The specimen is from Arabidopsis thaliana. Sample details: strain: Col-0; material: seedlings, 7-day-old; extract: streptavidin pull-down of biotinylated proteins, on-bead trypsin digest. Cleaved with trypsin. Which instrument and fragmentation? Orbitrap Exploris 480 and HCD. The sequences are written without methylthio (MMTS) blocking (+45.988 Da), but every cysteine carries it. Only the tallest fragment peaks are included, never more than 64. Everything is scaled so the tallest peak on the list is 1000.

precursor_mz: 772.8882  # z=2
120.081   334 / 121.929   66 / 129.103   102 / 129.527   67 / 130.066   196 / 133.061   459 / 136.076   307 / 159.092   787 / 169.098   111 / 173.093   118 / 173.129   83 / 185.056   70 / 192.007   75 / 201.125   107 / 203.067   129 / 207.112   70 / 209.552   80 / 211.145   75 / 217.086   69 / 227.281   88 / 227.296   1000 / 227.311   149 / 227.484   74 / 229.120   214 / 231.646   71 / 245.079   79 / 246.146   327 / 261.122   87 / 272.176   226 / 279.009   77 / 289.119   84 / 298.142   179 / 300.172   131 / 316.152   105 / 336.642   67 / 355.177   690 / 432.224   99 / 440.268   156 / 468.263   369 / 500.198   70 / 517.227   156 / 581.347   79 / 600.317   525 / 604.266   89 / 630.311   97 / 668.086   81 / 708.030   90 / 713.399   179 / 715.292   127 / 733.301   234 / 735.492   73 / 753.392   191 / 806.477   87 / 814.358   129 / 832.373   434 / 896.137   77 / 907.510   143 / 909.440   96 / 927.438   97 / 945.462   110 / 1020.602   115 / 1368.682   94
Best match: DSIDSSQVLPAWLN, 90%
PTMs: none; Elemental formula: C68H105N17O24; Intensity explained: 49%; Neutral mass: 1543.762 Da; Specificity: one end was not made by the enzyme; Residues whose order the peaks leave open: D1-S2, D4-Q7, P10-A11
Peak assignments: 133.06 -> y1, 246.15 -> y2, 432.22 -> y3, 600.32 -> y5, 713.40 -> y6, 203.07 -> b2, 316.15 -> b3, 733.30 -> b7, 832.37 -> b8, 945.46 -> b9, 229.12 -> y2-NH3, 185.06 -> b2-H2O, 298.14 -> b3-H2O, 500.20 -> b5-H2O, 715.29 -> b7-H2O, 814.36 -> b8-H2O, 927.44 -> b9-H2O, 355.18 -> int PAW, 468.26 -> int LPAW, 159.09 -> W immonium